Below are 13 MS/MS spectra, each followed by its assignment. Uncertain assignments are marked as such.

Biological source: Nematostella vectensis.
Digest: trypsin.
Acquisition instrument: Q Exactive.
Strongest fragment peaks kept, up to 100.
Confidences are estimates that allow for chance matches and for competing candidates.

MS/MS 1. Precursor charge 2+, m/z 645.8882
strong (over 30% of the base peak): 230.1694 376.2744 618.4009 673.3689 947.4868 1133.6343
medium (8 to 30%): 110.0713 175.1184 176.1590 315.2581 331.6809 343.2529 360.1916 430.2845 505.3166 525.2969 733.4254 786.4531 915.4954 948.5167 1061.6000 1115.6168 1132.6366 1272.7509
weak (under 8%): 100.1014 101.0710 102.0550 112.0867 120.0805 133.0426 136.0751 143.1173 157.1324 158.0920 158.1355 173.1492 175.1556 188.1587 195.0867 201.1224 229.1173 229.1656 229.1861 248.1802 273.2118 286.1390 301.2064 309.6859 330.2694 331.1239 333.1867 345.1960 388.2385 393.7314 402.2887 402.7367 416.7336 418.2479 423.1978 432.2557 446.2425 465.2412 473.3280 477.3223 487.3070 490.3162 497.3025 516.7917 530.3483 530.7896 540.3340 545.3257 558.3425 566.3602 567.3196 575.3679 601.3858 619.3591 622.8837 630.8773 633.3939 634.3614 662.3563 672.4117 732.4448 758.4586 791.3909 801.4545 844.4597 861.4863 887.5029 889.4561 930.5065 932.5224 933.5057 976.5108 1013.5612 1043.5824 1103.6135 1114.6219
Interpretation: (+229.16)-LSQDIEK(+229.16)
ID confidence: 95%
Bond coverage: 6 of 6
Precursor neutral mass: 1289.762 Da
Residues the ladder does not order: none
Matched peaks: 101.0710 imm Q; 102.0550 imm E; 230.1694 whole tag; 315.2581 a1; 331.1239 int(SQD); 343.2529 b1; 376.2744 y1; 402.2887 a2; 430.2845 b2; 487.3070 y2-18; 505.3166 y2; 530.3483 a3; 540.3340 b3-18; 558.3425 b3; 618.4009 y3; 673.3689 b4; 733.4254 y4; 758.4586 a5; 786.4531 b5; 844.4597 y5-17; 861.4863 y5; 887.5029 a6; 915.4954 b6; 930.5065 y6-18; 948.5167 y6

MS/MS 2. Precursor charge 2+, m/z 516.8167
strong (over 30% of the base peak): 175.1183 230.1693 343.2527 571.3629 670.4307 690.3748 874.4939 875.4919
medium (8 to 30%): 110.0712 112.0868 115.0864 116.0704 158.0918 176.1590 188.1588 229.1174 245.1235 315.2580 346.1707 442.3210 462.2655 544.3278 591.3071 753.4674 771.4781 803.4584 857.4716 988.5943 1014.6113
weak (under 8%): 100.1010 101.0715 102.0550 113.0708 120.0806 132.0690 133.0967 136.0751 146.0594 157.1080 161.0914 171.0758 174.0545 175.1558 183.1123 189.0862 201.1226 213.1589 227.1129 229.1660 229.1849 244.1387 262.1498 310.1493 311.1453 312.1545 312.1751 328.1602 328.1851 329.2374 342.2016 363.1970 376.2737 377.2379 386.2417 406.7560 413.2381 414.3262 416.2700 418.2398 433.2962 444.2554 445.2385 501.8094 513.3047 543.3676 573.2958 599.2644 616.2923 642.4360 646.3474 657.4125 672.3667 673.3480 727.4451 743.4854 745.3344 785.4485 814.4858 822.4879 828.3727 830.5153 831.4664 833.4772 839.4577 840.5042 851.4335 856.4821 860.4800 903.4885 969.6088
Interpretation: (+229.16)-LVEVTSR
ID confidence: 95%
Bond coverage: 6 of 6
Precursor neutral mass: 1031.619 Da
Residues the ladder does not order: none
Matched peaks: 102.0550 imm E; 112.0868 imm R-17; 157.1080 y1-18; 158.0918 y1-17; 161.0914 int(TS-28); 171.0758 int(TS-18); 175.1183 y1; 183.1123 int(VT-18); 189.0862 int(TS); 201.1226 int(VT); 229.1174 int(VE); 230.1693 whole tag; 244.1387 y2-18; 245.1235 y2-17; 262.1498 y2; 315.2580 a1; 328.1851 int(VEV); 343.2527 b1; 346.1707 y3-17; 363.1970 y3; 414.3262 a2; 442.3210 b2; 444.2554 y4-18; 445.2385 y4-17; 462.2655 y4; 543.3676 a3; 571.3629 b3; 573.2958 y5-18; 591.3071 y5; 642.4360 a4; 670.4307 b4; 672.3667 y6-18; 673.3480 y6-17; 690.3748 y6; 743.4854 a5; 753.4674 b5-18; 771.4781 b5; 840.5042 b6-18

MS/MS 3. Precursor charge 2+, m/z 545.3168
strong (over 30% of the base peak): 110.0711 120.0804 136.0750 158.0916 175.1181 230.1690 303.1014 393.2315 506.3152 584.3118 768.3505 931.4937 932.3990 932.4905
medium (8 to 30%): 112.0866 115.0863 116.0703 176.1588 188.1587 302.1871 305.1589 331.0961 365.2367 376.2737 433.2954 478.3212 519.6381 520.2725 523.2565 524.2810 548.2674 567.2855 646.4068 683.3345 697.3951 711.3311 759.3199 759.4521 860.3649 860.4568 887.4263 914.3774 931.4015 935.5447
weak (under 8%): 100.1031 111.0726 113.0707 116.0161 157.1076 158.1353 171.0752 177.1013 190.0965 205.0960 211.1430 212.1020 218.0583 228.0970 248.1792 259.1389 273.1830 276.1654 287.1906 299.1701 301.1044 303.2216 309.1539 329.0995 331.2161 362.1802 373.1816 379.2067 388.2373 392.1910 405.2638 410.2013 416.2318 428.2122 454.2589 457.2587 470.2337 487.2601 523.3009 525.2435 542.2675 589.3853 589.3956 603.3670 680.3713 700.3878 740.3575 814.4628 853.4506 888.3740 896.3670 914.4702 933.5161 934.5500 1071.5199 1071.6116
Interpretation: (+229.16)-YLPPNTR
ID confidence: 65%
Close rivals: anything else (35%)
Precursor neutral mass: 1088.619 Da
Matched peaks: 112.0866 imm R-17; 136.0750 imm Y; 157.1076 y1-18; 158.0916 y1-17; 175.1181 y1; 230.1690 whole tag; 259.1389 y2-17; 276.1654 y2; 309.1539 int(PPN); 365.2367 a1; 373.1816 y3-17; 393.2315 b1; 410.2013 int(PPNT); 470.2337 y4-17; 478.3212 a2; 487.2601 y4; 506.3152 b2; 567.2855 y5-17; 584.3118 y5; 603.3670 b3; 680.3713 y6-17; 697.3951 y6; 814.4628 b5

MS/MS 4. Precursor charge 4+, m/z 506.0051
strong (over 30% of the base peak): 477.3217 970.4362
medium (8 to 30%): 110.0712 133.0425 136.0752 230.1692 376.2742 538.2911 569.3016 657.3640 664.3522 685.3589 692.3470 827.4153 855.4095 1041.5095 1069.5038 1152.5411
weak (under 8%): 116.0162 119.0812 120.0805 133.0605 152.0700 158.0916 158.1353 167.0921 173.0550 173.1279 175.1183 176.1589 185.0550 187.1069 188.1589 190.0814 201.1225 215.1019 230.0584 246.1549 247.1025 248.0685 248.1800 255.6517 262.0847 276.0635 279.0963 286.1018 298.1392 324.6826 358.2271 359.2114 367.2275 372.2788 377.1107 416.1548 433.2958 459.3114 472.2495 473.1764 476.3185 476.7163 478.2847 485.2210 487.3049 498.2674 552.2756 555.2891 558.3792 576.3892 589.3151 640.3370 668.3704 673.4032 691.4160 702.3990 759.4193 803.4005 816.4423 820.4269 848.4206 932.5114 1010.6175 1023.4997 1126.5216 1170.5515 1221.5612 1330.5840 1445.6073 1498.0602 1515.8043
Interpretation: (+229.16)-HMGHYDVTC(+57.02)DVTK(+229.16)
ID confidence: 99%
Bond coverage: 12 of 12
Precursor neutral mass: 2019.991 Da
Residues the ladder does not order: none
Matched peaks: 110.0712 imm H; 133.0425 imm C(cam); 136.0752 imm Y; 173.1279 int(VT-28); 187.1069 int(DV-28); 201.1225 int(VT); 215.1019 int(DV); 230.1692 whole tag; 248.0685 int(C(+57.02)D-28); 262.0847 int(TC(+57.02)); 276.0635 int(C(+57.02)D); 279.0963 int(YD); 367.2275 b1; 376.2742 y1; 377.1107 int(TC(+57.02)D); 416.1548 int(HYD); 459.3114 y2-18; 473.1764 int(GHYD); 476.7163 b6-18(2+); 477.3217 y2; 498.2674 b2; 555.2891 b3; 558.3792 y3-18; 576.3892 y3; 664.3522 a4; 673.4032 y4-18; 691.4160 y4; 692.3470 b4; 827.4153 a5; 855.4095 b5; 970.4362 b6; 1041.5095 a7; 1069.5038 b7; 1152.5411 b8-18; 1170.5515 b8; 1330.5840 b9; 1445.6073 b10

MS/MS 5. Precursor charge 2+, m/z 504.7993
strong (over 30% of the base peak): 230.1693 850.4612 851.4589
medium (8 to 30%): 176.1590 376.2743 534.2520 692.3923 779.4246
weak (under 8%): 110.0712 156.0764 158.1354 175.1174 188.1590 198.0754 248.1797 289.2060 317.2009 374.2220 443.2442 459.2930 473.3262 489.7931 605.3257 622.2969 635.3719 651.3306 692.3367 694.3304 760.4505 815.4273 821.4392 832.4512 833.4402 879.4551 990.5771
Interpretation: not identified
Precursor neutral mass: 1007.584 Da

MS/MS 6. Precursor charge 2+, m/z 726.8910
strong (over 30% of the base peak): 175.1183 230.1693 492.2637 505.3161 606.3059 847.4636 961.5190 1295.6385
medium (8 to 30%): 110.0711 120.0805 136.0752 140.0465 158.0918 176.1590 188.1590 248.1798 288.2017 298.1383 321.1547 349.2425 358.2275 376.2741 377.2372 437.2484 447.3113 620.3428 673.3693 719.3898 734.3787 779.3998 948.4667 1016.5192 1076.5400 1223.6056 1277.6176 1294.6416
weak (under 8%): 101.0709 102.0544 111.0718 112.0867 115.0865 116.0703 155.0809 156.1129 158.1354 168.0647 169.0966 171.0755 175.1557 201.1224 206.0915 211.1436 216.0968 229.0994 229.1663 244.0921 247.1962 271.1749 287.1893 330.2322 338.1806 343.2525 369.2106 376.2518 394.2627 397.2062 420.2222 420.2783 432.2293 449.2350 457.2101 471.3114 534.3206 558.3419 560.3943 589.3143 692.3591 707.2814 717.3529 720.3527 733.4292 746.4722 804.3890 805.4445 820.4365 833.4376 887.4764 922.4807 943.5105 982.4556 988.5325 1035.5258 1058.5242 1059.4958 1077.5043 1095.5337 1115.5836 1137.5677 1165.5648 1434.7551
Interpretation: (+229.16)-FNDIPAEVYR
ID confidence: 70%
Close rivals: (+229.16)-FDNIPAEVYR (15%); anything else (15%)
Two adjacent residues could be the other way round.
Precursor neutral mass: 1451.767 Da
Matched peaks for the leading candidate: 102.0544 imm E; 112.0867 imm R-17; 120.0805 imm F; 136.0752 imm Y; 158.0918 y1-17; 175.1183 y1; 230.1693 whole tag; 298.1383 int(PAE); 321.1547 y2-17; 338.1806 y2; 349.2425 a1; 377.2372 b1; 397.2062 int(DIPA); 420.2222 y3-17; 437.2484 y3; 606.3059 b3; 717.3529 y6-17; 719.3898 b4; 734.3787 y6; 847.4636 y7; 887.4764 b6; 1016.5192 b7; 1058.5242 y9-18; 1059.4958 y9-17; 1076.5400 y9; 1115.5836 b8

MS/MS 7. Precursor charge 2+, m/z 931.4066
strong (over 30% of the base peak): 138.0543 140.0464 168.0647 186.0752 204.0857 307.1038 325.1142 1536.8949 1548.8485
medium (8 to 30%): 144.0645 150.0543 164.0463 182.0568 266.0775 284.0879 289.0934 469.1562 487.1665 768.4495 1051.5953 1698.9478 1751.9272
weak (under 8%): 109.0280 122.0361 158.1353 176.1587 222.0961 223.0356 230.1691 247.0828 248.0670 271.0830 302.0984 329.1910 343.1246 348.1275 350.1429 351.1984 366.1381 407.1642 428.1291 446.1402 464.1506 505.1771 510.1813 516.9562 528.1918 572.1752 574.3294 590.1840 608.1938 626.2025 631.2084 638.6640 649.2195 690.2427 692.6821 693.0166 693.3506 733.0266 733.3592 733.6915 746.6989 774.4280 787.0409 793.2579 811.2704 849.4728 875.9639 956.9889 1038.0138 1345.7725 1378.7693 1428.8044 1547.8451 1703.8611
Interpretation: no reliable match
Precursor neutral mass: 1860.799 Da

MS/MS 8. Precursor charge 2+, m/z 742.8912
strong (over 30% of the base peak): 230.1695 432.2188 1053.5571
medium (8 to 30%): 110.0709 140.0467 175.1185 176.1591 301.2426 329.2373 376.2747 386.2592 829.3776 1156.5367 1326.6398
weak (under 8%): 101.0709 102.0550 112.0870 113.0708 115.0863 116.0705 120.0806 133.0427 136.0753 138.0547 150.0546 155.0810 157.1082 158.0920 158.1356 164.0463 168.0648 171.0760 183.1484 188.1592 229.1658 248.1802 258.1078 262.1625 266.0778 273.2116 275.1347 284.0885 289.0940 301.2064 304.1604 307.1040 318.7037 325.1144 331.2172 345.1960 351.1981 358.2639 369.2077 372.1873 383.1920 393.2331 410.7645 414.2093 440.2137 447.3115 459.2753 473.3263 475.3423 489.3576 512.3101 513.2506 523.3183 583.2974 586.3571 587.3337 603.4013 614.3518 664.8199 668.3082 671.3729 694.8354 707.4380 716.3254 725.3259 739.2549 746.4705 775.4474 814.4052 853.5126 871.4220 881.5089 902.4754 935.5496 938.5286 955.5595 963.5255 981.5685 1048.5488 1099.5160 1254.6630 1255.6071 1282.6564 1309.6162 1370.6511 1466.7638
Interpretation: (+229.16)-TQQISDFNFR
ID confidence: 45%
Close rivals: anything else (55%)
Precursor neutral mass: 1483.768 Da
Matched peaks: 101.0709 imm Q; 112.0870 imm R-17; 120.0806 imm F; 157.1082 y1-18; 158.0920 y1-17; 175.1185 y1; 230.1695 whole tag; 331.2172 b1; 459.2753 b2; 583.2974 y4; 587.3337 b3; 902.4754 b6

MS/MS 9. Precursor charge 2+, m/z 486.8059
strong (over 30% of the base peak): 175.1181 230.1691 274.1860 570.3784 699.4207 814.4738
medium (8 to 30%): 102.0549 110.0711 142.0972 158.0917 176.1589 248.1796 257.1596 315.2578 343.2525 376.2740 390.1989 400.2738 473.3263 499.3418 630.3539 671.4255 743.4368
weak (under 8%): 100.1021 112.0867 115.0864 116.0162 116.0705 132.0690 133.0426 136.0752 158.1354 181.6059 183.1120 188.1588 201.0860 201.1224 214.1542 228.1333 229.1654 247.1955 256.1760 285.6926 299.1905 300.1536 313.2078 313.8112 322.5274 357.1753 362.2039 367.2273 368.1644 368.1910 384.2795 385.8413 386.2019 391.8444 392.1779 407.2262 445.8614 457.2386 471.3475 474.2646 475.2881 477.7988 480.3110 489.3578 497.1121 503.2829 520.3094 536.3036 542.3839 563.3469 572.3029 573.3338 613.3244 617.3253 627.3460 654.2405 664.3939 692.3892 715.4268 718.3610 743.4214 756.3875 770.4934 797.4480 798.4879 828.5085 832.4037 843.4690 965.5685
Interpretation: (+229.16)-LGVAEVR
ID confidence: 85%
Close rivals: anything else (15%)
Bond coverage: 6 of 6
Precursor neutral mass: 971.597 Da
Residues the ladder does not order: none
Matched peaks: 102.0549 imm E; 112.0867 imm R-17; 158.0917 y1-17; 175.1181 y1; 201.0860 int(AE); 228.1333 int(GVA); 230.1691 whole tag; 256.1760 y2-18; 257.1596 y2-17; 274.1860 y2; 300.1536 int(VAE); 315.2578 a1; 343.2525 b1; 357.1753 int(GVAE); 386.2019 y3-17; 400.2738 b2; 457.2386 y4-17; 471.3475 a3; 474.2646 y4; 477.7988 precursor-18(2+); 499.3418 b3; 542.3839 a4; 570.3784 b4; 573.3338 y5; 613.3244 y6-17; 630.3539 y6; 671.4255 a5; 699.4207 b5; 770.4934 a6; 798.4879 b6

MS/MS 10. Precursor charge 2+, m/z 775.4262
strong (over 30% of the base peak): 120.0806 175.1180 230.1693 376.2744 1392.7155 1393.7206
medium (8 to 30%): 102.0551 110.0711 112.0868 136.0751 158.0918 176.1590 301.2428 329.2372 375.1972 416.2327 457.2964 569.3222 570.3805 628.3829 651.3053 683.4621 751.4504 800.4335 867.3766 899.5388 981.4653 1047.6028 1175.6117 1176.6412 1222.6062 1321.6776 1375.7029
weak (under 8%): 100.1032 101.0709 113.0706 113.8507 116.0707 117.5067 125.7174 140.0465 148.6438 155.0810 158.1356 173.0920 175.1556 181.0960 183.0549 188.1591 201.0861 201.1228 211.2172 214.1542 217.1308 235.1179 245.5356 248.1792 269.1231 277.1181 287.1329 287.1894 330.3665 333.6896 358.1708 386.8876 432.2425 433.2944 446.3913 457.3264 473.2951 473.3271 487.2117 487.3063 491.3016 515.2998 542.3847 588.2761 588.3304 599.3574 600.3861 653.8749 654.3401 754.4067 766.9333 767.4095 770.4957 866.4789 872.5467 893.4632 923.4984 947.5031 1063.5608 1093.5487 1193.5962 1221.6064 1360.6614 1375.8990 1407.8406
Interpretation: (+229.16)-VQILSEFEAER
ID confidence: 95%
Bond coverage: 8 of 10
Precursor neutral mass: 1548.838 Da
Residues the ladder does not order: F7-E8, A9-E10
Matched peaks: 101.0709 imm Q; 102.0551 imm E; 112.0868 imm R-17; 120.0806 imm F; 158.0918 y1-17; 175.1180 y1; 230.1693 whole tag; 287.1329 y2-17; 301.2428 a1; 329.2372 b1; 358.1708 y3-17; 375.1972 y3; 457.2964 b2; 487.2117 y4-17; 542.3847 a3; 570.3805 b3; 651.3053 y5; 683.4621 b4; 770.4957 b5; 867.3766 y7; 899.5388 b6; 1093.5487 y9; 1221.6064 y10

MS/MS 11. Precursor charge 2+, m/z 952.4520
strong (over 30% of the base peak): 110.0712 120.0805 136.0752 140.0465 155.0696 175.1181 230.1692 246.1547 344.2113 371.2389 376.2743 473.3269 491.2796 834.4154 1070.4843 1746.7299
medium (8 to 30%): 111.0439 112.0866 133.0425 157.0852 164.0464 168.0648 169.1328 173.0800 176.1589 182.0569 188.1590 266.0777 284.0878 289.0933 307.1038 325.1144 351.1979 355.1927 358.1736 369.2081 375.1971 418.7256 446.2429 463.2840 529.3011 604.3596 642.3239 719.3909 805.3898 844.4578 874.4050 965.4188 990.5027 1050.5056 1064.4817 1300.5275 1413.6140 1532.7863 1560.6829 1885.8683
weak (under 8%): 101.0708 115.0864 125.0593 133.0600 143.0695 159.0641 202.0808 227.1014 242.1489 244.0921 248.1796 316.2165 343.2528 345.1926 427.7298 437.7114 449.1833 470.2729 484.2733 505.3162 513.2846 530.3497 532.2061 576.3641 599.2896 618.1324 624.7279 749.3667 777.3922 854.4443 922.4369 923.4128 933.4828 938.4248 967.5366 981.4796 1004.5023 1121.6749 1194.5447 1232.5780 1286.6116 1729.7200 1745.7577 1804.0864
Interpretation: (+229.16)-NFIDDFSFANEEAR
ID confidence: 98%
Bond coverage: 10 of 13
Precursor neutral mass: 1902.889 Da
Residues the ladder does not order: S7-A9, N10-E11
Matched peaks: 112.0866 imm R-17; 120.0805 imm F; 175.1181 y1; 230.1692 whole tag; 246.1547 y2; 316.2165 a1; 344.2113 b1; 358.1736 y3-17; 375.1971 y3; 463.2840 a2; 491.2796 b2; 576.3641 a3; 604.3596 b3; 719.3909 b4; 834.4154 b5; 923.4128 y8; 981.4796 b6; 1050.5056 b7-18; 1070.4843 y9; 1286.6116 b9; 1300.5275 y11; 1413.6140 y12; 1560.6829 y13

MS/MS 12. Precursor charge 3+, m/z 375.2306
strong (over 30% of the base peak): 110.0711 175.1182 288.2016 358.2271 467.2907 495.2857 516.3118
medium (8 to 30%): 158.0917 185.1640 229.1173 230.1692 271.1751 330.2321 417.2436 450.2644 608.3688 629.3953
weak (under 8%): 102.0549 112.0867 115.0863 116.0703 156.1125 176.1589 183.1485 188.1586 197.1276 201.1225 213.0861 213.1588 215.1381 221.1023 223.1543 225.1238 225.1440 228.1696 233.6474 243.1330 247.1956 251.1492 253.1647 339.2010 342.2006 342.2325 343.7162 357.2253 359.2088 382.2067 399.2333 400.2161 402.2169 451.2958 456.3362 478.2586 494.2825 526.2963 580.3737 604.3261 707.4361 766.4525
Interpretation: (+229.16)-QHLVELR
ID confidence: 95%
Bond coverage: 6 of 6
Precursor neutral mass: 1122.670 Da
Residues the ladder does not order: none
Matched peaks: 102.0549 imm E; 110.0711 imm H; 112.0867 imm R-17; 158.0917 y1-17; 175.1182 y1; 185.1640 int(LV-28); 201.1225 int(VE-28); 213.1588 int(LV); 215.1381 int(EL-28); 223.1543 int(HL-28); 225.1238 int(EL-18); 229.1173 int(VE); 230.1692 whole tag; 243.1330 int(EL); 251.1492 int(HL); 271.1751 y2-17; 288.2016 y2; 330.2321 a1; 342.2006 int(LVE); 358.2271 b1; 399.2333 y3-18; 400.2161 y3-17; 417.2436 y3; 467.2907 a2; 478.2586 b2-17; 495.2857 b2; 516.3118 y4; 580.3737 a3; 608.3688 b3; 629.3953 y5; 707.4361 b4; 766.4525 y6

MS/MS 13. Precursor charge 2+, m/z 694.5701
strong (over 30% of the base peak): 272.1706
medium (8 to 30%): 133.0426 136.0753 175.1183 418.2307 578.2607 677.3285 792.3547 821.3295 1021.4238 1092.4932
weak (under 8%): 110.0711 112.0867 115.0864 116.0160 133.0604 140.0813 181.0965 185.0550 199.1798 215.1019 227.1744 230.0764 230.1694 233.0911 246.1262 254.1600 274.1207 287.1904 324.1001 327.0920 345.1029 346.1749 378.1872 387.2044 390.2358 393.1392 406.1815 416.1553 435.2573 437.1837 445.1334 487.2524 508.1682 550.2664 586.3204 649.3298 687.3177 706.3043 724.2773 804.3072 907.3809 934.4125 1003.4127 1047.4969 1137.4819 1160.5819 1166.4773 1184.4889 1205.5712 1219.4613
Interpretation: no confident match
Precursor neutral mass: 1387.126 Da